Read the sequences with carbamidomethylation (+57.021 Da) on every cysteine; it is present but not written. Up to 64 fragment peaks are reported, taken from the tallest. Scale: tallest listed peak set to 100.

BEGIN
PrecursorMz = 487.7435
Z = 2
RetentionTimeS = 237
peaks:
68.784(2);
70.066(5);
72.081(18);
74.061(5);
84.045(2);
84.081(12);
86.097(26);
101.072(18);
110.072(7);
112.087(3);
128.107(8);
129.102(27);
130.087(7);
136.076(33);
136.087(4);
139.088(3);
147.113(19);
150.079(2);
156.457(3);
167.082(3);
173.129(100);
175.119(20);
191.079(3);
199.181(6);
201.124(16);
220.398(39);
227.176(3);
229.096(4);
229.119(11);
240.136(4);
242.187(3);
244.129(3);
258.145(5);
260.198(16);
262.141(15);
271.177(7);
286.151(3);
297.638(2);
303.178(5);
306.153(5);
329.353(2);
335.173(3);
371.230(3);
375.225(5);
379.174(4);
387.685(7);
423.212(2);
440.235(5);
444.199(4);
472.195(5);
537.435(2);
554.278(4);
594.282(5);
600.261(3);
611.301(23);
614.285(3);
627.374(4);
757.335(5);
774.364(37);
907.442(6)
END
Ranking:
1. TVYGNHQR 99%
Mass error: -0.5 ppm; Explained intensity: 55%; Bonds covered: 6 of 7; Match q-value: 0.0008; Protein's organism: Plasmodium falciparum
Explained peaks:
imm V 72.081
a1+ 74.061
imm Q-NH3 84.045
imm Q 101.072
imm H 110.072
imm R-NH3 112.087
imm Y 136.076
a2+ 173.129
y1+ 175.119
b2+ 201.124
y2-NH3+ 286.151
y5-NH3++ 297.638
y2+ 303.178
y5++ 306.153
y6-NH3++ 379.174
y6++ 387.685
y3-NH3+ 423.212
y3+ 440.235
int YGNH 472.195
y4+ 554.278
y5-NH3+ 594.282
y5+ 611.301
y6-NH3+ 757.335
y6+ 774.364

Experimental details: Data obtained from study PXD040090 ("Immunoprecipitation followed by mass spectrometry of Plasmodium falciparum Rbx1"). The sample was prepared from Plasmodium falciparum 3D7. Experimental condition: genotype: episomal PfRbx1-myc expression; treatment: Myc-Trap immunoprecipitation; extract: anti-Myc immunoprecipitate eluate. Digested with trypsin. The mass spectrometer used was Q Exactive HF, with HCD as the fragmentation method.